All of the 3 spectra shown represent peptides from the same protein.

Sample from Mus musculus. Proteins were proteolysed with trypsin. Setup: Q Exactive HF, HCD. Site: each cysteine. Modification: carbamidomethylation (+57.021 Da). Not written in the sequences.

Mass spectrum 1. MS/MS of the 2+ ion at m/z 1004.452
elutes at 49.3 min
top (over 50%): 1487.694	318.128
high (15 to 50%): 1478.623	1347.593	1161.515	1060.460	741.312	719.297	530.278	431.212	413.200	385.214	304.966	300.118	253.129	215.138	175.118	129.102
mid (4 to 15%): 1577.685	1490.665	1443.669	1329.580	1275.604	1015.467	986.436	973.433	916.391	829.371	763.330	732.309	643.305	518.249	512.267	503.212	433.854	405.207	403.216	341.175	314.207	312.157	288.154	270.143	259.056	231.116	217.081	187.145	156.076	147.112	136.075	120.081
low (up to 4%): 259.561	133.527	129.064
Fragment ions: 129.102 [y1-H2O] | 147.112 [y1] | 187.145 [int. TL-CO] | 215.138 [int. TL] | 217.081 [b2] | 231.116 [int. VM] | 300.118 [b3-H2O] | 314.207 [int. TLV] | 318.128 [b3] | 385.214 [y3] | 403.216 [a4] | 413.200 [b4-H2O] | 431.212 [b4] | 512.267 [b5-H2O] | 530.278 [b5] | 643.305 [b6-H2O] | 829.371 [y7] | 916.391 [y8] | 973.433 [y9] | 1060.460 [y10] | 1161.515 [y11] | 1329.580 [y12-H2O] | 1347.593 [y12] | 1478.623 [y13] | 1490.665 [b14-H2O] | 1577.685 [y14]
Putative peptide: TDTLVMWTSGSSQNDTHK (near certain)

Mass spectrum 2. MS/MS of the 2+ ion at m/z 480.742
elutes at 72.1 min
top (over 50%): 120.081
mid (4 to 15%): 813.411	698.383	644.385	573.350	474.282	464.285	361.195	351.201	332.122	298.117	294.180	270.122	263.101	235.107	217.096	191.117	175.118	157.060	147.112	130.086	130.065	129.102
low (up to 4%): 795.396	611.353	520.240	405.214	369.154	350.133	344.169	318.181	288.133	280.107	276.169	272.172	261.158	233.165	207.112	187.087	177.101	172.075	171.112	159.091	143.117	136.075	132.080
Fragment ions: 120.081 [imm(F)] | 129.102 [y1-H2O] | 130.086 [y1-NH3] | 143.117 [int. LG-CO] | 147.112 [y1] | 171.112 [int. LG] | 233.165 [int. FL-CO] | 235.107 [a2] | 261.158 [int. FL] | 263.101 [b2] | 276.169 [y2-H2O] | 294.180 [y2] | 318.181 [int. FLG] | 332.122 [b3-H2O] | 350.133 [b3] | 351.201 [y3] | 405.214 [int. SFLG] | 464.285 [y4] | 611.353 [y5] | 698.383 [y6] | 795.396 [y7-H2O] | 813.411 [y7]
Putative peptide: FDSFLGFK (near certain)

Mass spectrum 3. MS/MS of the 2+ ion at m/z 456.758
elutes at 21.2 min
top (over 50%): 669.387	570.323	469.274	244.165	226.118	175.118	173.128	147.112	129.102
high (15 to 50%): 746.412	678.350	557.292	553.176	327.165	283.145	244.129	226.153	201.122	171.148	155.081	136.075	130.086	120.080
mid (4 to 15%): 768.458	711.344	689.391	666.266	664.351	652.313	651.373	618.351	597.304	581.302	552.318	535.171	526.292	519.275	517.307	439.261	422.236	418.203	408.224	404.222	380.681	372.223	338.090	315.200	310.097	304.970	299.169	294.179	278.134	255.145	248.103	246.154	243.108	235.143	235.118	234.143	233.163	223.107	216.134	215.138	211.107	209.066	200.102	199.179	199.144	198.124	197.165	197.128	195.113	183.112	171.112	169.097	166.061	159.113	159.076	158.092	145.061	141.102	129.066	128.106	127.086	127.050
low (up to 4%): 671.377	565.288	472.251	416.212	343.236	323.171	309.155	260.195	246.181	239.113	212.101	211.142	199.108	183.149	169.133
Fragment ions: 127.050 [b2-H2O] | 129.102 [y1-H2O] | 130.086 [y1-NH3] | 145.061 [b2] | 147.112 [y1] | 216.134 [a3] | 226.118 [b3-H2O] | 226.153 [y2-H2O] | 235.143 [y5(2+)] | 244.129 [b3] | 244.165 [y2] | 315.200 [y3] | 323.171 [int. PGAP] | 327.165 [int. TPGA] | 372.223 [y4] | 469.274 [y5] | 552.318 [y6-H2O] | 570.323 [y6] | 651.373 [y7-H2O] | 669.387 [y7] | 768.458 [y8]
Putative peptide: GSVVTPGAPK (near certain)

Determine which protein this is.
Zinc finger protein 318 (Znf318, Q99PP2).